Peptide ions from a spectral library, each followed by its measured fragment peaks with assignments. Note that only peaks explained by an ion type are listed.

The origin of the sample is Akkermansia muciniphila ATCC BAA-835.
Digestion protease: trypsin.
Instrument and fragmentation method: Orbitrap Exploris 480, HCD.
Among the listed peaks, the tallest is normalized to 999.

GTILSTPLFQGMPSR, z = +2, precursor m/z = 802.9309
101.071	28	immonium Q
104.053	50	immonium M
120.081	67	immonium F
159.077	26	b2
175.119	75	y1
183.149	32	internal PL-CO
187.145	29	internal TI-CO
199.181	45	internal IL-CO
201.124	43	internal LS
211.145	39	internal PL
215.140	27	internal TI
227.176	38	internal IL
254.150	483	b3-H2O
272.161	164	b3
342.180	26	y3-NH3
357.251	25	a4
359.203	200	y3
385.246	57	b4
454.271	31	b5-H2O
490.243	35	y4
516.769	93	y9^2
547.264	104	y5
555.313	46	b6-H2O
558.290	47	y10-H2O^2
567.293	36	y10^2
675.324	108	y6
822.389	132	y7
1015.504	40	y9-NH3
1032.530	999	y9
1133.578	222	y10
1220.611	525	y11
1333.696	123	y12
How sure: 0.99

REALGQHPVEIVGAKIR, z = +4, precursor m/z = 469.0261
101.071	52	immonium Q
102.055	161	immonium E
110.071	407	immonium H
175.119	123	y1
272.682	106	y5^2
288.204	70	y2
361.230	67	y10^3
396.709	129	b7^2
416.300	137	y3
487.337	110	y4
494.772	181	b9^2
541.338	211	y10^2
544.357	741	y5
559.291	999	b10^2
615.833	344	b11^2
627.358	66	a6
643.425	265	y6
655.352	393	b6
656.364	78	b12-H2O^2
756.507	62	y7
792.410	241	b7
885.559	136	y8
How sure: 0.99

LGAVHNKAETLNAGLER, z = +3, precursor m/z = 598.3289
110.071	959	immonium H
112.087	107	immonium R-NH3
157.108	298	y1-H2O
158.093	188	y1-NH3
171.113	121	b2
175.119	999	y1
377.715	96	y7-H2O^2
417.246	85	y3
474.268	230	y4
502.269	105	b10-H2O^2
502.765	113	b10-NH3^2
511.272	105	b10^2
545.302	336	y5
567.811	83	b11^2
659.345	483	y6
726.884	110	y13^2
754.415	185	y7-H2O
772.428	185	y7
831.444	128	y16-H2O^2
840.441	117	y16^2
873.478	126	y8
920.485	89	b9
How sure: 0.99